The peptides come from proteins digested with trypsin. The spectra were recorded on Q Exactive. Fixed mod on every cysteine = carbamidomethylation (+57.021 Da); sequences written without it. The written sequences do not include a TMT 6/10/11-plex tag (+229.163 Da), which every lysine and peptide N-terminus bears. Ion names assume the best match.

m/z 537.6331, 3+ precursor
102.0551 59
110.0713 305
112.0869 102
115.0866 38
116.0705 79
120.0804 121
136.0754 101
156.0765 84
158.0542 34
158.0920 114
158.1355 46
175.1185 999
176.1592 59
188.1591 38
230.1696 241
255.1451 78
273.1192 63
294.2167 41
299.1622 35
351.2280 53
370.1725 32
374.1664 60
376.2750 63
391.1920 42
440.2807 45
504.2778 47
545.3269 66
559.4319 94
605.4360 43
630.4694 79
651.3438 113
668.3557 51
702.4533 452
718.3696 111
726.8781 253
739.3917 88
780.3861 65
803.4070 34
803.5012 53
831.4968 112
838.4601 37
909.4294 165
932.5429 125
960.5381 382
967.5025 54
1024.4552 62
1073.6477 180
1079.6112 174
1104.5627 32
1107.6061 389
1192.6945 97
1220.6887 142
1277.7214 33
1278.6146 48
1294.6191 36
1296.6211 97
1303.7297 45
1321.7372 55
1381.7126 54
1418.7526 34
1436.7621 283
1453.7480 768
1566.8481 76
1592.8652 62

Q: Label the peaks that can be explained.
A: y1 = 175.1185 | y3 = 391.1920 | y4 = 504.2778 | y5 = 651.3438 | y6 = 780.3861 | y7 = 909.4294 | y8 = 1024.4552 | b1 2+ = 294.2167 | b2 = 702.4533 | b3 = 831.4968 | b4 = 960.5381 | b5 = 1107.6061 | b6 = 1220.6887 | b7 = 1321.7372 | b8 = 1436.7621 | y1-NH3 = 158.0920 | y2-NH3 = 273.1192 | y3-NH3 = 374.1664 | b7-H2O = 1303.7297 | b8-H2O = 1418.7526 | a1 = 559.4319 | a3 = 803.5012 | a4 = 932.5429 | a5 = 1079.6112 | a6 = 1192.6945 | E immonium = 102.0551 | R-NH3 immonium = 112.0869 | F immonium = 120.0804 | intact tag = 230.1696

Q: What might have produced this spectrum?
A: KDEEFLTDR (0.99)

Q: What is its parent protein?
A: Obg-like ATPase 1 (NEMVEDRAFT_v1g164749, A7S018), residues 148 to 156.

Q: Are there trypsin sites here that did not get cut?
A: Uncut after K1; total 1.